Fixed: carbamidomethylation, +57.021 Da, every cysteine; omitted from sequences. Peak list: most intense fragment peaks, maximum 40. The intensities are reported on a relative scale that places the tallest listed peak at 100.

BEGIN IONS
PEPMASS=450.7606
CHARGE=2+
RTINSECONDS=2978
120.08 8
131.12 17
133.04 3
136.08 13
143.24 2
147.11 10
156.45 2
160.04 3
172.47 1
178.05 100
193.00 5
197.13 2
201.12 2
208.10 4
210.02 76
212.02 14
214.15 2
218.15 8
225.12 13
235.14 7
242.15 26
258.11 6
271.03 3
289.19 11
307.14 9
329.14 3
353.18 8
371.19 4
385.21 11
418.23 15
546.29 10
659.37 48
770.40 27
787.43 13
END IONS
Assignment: IQIQEAAK (confident)
Modified residues: none
Explained intensity: 44%
Cleavages seen: 7 of 7
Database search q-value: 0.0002
Species: Homo sapiens
Observed mass: 899.507 Da
Identified fragments:
mz,ion
147.11,y1
218.15,y2
289.19,y3
418.23,y4
546.29,y5
659.37,y6
787.43,y7
242.15,b2
201.12,y2-NH3
770.40,y7-NH3
385.21,y7-H2O++
225.12,b2-NH3
214.15,a2
258.11,int. QE
329.14,int. QEA
353.18,int. IQE-H2O
371.19,int. IQE

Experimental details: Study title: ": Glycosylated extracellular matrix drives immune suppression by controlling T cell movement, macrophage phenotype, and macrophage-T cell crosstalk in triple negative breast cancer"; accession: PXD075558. Sample: Homo sapiens. The digesting enzyme was trypsin. Run on Q Exactive.